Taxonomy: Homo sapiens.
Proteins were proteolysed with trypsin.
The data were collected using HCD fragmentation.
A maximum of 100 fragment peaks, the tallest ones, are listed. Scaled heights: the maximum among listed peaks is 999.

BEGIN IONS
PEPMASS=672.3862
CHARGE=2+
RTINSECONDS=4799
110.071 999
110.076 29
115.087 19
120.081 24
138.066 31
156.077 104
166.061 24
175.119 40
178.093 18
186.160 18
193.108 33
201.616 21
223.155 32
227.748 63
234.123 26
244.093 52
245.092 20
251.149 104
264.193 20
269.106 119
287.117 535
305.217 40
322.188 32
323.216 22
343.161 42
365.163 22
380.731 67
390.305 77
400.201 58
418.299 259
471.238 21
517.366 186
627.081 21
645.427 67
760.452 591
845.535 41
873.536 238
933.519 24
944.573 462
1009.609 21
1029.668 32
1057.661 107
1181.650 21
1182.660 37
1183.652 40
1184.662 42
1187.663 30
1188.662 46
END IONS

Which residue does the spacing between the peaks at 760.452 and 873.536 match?
For a gap of 113.084, the match is leucine or isoleucine (L/I), with residue mass 113.084.

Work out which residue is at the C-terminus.
It is methionine (M).

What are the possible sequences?
#1 [TMTpro]-IVQDLALHM	confident

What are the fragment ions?
287.117 (y2), 400.201 (y3), 471.238 (y4), 418.299 (b1), 517.366 (b2), 645.427 (b3), 760.452 (b4), 873.536 (b5), 944.573 (b6), 1057.661 (b7), 269.106 (y2-H2O), 390.305 (a1), 1029.668 (a7), 223.155 (int LH-CO), 244.093 (int QD), 251.149 (int LH), 322.188 (int ALH), 343.161 (int VQD), 110.071 (imm H), 305.217 (cleaved tag)

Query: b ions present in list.
b1, b2, b3, b4, b5, b6 and b7.

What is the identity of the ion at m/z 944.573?
You are looking at b6 at m/z 944.573, which corresponds to the first 6 residues (IVQDLA), charge 1+.